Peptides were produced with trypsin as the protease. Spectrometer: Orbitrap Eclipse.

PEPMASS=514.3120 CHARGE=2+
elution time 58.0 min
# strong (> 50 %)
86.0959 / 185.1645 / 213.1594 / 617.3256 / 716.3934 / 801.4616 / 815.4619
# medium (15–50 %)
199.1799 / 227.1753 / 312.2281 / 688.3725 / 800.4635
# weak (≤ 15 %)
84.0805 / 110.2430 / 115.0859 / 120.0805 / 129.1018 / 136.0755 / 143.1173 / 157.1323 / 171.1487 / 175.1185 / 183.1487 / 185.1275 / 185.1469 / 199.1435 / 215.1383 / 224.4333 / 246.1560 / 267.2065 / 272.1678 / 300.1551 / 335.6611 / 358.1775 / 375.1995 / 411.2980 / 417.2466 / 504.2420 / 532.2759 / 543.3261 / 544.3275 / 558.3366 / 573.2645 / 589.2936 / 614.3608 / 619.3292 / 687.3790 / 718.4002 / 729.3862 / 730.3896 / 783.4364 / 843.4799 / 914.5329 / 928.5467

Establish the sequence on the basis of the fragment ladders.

Precursor m/z = 514.3120, charge = 2+, neutral mass = 1026.609 Da.

y ladder as read from the C-terminus, with water plus a proton (19.018) as the base:
y1 175.1185: +156.1007 = R
y2 246.1560: +71.0375 = A
y3 375.1995: +129.0435 = E
y4 504.2420: +129.0425 = E
y5 617.3256: +113.0836 = L/I
y6 716.3934: +99.0678 = V
y7 815.4619: +99.0685 = V
y8 928.5467: +113.0848 = L/I
Intact peptide (MH+) less the final y ion: 99.07 = V

b series, read from the N-terminus, beginning at a proton (1.007):
b2 213.1594: +212.1521 = perhaps L/I + V (order unknown)
b3 312.2281: +99.0687 = V
b4 411.2980: +99.0699 = V

Spectrum assigned to VLVVLEEAR (calc. 1026.607 Da). The ladders do not distinguish L from I.

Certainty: 0.99
Annotation: y1 = 175.1185; y2 = 246.1560; y3 = 375.1995; y4 = 504.2420; y5 = 617.3256; y6 = 716.3934; y7 = 815.4619; y8 = 928.5467; b2 = 213.1594; b3 = 312.2281; b4 = 411.2980; a2 = 185.1645; internal-VV-CO = 171.1487; internal-VV = 199.1435; Imm-L/I = 86.0959
Likely co-fragmented peptide: LILVGDGGVGK/2 at m/z 514.31, with b2 = 227.1753; y5 = 417.2466; y6 = 532.2759; y7 = 589.2936; y10 = 914.5329